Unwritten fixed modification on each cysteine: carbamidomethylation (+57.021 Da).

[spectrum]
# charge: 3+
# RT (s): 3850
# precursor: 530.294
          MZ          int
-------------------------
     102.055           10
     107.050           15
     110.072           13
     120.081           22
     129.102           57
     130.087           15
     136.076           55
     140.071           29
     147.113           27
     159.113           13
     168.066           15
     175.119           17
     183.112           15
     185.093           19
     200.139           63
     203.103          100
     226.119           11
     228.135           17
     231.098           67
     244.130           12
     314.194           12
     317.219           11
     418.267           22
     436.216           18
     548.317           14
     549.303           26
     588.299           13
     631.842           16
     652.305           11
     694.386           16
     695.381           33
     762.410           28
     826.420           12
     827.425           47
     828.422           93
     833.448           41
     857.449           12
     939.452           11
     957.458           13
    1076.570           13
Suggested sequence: NLVSVDKANVLSSSR
Est. probability: 0.99
Chemical formula: C66H117N21O24 | Share of listed intensity explained: 23% | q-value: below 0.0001 | Protein match: 3-isopropylmalate dehydrogenase (leuB, A0AAI8MR66) | Observed mass: 1587.860 Da | Order not fixed by the main ion series: N1-L2, S4-V5, D6-K7, N9-V10
Fragment matches:
- 175.119: y1
- 200.139: a2
- 228.135: b2
- 436.216: y4
- 549.303: y5
- 631.842: y12^2
- 762.410: y7
- 833.448: y8
- 1076.570: y10

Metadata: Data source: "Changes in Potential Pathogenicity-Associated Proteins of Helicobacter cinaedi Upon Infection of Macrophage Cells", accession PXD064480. This one is from Helicobacter cinaedi CCUG 18818 = ATCC BAA-847. Conditions of this sample: strain: ATCC BAA-847. Cleaved with trypsin. Mass spectrometer: Q Exactive HF.